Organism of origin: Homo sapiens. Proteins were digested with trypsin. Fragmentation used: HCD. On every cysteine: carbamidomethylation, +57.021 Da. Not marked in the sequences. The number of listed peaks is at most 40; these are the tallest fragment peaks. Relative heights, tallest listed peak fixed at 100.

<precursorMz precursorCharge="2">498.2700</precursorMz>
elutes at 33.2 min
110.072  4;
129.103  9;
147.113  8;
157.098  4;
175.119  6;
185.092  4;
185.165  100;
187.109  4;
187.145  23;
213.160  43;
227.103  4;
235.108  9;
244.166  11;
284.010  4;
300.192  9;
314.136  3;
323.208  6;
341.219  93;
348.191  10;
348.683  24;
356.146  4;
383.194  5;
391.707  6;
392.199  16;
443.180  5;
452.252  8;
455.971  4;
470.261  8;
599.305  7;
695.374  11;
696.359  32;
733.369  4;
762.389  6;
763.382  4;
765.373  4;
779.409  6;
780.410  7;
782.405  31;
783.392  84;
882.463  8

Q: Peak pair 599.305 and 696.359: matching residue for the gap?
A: Measured gap 97.054 versus residue mass 97.053: a match to proline (P).

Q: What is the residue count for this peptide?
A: 9 residues long.

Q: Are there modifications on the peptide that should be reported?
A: Yes, this peptide carries deamidation on Q6.

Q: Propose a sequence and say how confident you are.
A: LVSPEQ[Deamidated]PPK
Confidence in the match: 0.90

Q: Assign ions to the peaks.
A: a2 at 185.165 | y3 at 341.219 | y7 at 783.392 | b2 at 213.160 | y6 at 696.359 | y6^2 at 348.683 | y7^2 at 392.199 | y2 at 244.166 | y1-H2O at 129.103 | b3 at 300.192 | y4 at 470.261 | y1 at 147.113 | y4-H2O at 452.252 | y8 at 882.463 | y5 at 599.305 | y3-H2O at 323.208 | y7-H2O^2 at 383.194 | internal-SPEQ[Deamidated] at 443.180 | internal-PE at 227.103 | internal-VS at 187.109 | y7-H2O at 765.373 | internal-SP at 185.092 | internal-SP-CO at 157.098 | internal-PEQ[Deamidated] at 356.146 | internal-SPE at 314.136

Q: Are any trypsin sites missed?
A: Zero missed sites.